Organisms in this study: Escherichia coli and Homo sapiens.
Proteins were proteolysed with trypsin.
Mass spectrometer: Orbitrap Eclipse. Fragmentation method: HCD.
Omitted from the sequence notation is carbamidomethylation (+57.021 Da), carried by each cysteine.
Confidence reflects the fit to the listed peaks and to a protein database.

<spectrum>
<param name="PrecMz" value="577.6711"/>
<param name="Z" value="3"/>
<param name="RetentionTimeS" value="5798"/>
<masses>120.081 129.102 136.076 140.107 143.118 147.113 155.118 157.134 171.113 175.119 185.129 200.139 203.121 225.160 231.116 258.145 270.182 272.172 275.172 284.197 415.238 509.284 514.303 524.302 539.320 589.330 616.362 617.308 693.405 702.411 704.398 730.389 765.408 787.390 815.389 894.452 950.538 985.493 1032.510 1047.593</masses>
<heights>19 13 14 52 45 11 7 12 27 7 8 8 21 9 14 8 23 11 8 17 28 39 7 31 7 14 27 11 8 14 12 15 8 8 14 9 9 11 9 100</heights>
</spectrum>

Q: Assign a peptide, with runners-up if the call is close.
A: GLVMVK(prop)PGSIK(prop)PHQK (probable)

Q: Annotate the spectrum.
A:
| m/z | ion |
|---|---|
| 147.113 | y1 |
| 275.172 | y2 |
| 509.284 | y4 |
| 693.405 | y5 |
| 950.538 | y8 |
| 1047.593 | y9 |
| 524.302 | y9^2 |
| 616.362 | y10^2 |
| 171.113 | b2 |
| 270.182 | b3 |
| 129.102 | y1-H2O |
| 258.145 | y2-NH3 |
| 143.118 | a2 |
| 203.121 | int. VM-CO |
| 231.116 | int. VM |
| 284.197 | int. VK(prop) |
| 415.238 | int. MVK(prop) |
| 514.303 | int. VMVK(prop) |
| 539.320 | int. PGSIK(prop) |

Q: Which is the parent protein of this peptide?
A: Elongation factor Tu, mitochondrial (TUFM, P49411, Homo sapiens), residues 340 to 354.